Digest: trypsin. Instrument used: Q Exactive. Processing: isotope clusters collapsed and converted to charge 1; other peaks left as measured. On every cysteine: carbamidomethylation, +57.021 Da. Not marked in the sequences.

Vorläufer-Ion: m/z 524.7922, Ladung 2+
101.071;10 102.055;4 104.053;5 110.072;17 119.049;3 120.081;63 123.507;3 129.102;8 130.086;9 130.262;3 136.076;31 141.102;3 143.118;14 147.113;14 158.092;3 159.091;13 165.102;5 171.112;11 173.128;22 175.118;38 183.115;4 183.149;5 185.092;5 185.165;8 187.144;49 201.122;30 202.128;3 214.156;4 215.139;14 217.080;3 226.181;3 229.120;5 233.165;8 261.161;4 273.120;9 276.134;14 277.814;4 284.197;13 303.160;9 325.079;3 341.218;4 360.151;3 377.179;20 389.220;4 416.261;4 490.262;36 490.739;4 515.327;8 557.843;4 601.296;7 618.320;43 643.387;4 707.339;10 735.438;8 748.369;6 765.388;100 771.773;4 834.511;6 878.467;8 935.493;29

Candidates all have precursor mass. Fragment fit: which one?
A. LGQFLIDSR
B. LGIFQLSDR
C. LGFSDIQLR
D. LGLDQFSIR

B fits best. The b and y ion matches total 6 for A, 9 for B, 5 for C and 6 for D.

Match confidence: 99%
Interpreted peaks:
  101.071 immonium Q
  120.081 immonium F
  143.118 a2
  158.092 y1-NH3
  171.112 b2
  173.128 internal LS-CO
  175.118 y1
  201.122 internal LS
  233.165 internal IF-CO
  261.161 internal IF
  273.120 y2-NH3
  276.134 internal FQ
  284.197 b3
  360.151 y3-NH3
  377.179 y3
  389.220 internal IFQ
  490.262 y4
  601.296 y5-NH3
  618.320 y5
  748.369 y6-NH3
  765.388 y6
  878.467 y7
  935.493 y8